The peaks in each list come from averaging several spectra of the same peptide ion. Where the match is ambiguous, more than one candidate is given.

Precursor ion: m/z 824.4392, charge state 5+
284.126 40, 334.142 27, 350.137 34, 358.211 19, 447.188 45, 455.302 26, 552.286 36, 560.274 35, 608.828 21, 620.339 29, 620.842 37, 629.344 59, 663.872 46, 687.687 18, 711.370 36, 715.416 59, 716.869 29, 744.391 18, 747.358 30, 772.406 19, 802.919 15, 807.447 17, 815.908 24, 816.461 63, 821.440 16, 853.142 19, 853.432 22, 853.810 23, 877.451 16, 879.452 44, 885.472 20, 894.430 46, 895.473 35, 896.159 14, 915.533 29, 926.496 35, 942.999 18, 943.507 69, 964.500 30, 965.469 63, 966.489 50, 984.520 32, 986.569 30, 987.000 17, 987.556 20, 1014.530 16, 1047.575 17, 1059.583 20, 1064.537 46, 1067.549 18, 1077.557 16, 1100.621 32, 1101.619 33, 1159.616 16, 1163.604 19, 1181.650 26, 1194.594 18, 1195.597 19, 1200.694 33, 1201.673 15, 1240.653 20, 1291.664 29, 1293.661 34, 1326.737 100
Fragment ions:
358.211  y6^2
552.286  b9^2
608.828  b10^2
715.416  y6
716.869  b12^2
816.461  y7
853.432  b7
879.452  b15^2
896.159  y24^3
915.533  y8
926.496  y17^2
964.500  b25^3
984.520  b17^2
986.569  y9
987.556  y9 13C
1077.557  b18^2
Call: LDRPQNELHLSEPDLPLWLSTHLADIQAVTPDKTVR 90%
Mods: none; Monoisotopic mass: 4117.1596 Da; Bonds covered: 13 of 35; Protein's organism: Escherichia coli

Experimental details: This sample is of Escherichia coli origin. Precursor fragmentation: HCD.